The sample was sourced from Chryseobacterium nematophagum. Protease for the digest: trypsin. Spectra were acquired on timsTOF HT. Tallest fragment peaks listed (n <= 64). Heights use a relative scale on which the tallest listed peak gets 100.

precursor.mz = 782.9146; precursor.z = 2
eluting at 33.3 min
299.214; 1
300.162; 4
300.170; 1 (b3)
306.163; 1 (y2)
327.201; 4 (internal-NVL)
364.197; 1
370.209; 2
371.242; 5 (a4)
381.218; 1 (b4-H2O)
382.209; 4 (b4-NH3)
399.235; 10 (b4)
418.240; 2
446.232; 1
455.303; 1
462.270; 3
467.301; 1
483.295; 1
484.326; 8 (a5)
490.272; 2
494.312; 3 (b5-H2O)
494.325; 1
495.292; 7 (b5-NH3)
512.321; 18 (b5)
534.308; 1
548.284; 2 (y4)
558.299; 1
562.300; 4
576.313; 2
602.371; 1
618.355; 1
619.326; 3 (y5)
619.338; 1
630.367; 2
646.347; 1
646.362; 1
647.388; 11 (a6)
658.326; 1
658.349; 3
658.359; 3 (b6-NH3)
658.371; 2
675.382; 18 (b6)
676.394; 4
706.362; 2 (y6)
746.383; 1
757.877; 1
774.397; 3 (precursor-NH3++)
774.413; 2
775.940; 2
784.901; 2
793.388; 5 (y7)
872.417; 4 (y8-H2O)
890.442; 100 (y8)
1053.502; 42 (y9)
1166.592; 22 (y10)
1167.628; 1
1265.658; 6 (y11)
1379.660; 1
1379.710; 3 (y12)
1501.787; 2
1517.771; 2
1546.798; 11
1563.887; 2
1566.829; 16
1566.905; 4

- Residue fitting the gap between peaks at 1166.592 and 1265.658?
  The gap is 99.066, which matches valine (V), residue mass 99.068.

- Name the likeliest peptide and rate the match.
  * GKNVLYPSSAELMR 99%

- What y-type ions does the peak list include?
  y2, y4, y5, y6, y7, y8, y9, y10, y11 and y12.

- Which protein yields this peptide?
  Class A beta-lactamase-related serine hydrolase (D1632_04135, A0A3M7LGF2), residues 309 to 322; it is shared, with other genes numbering 1.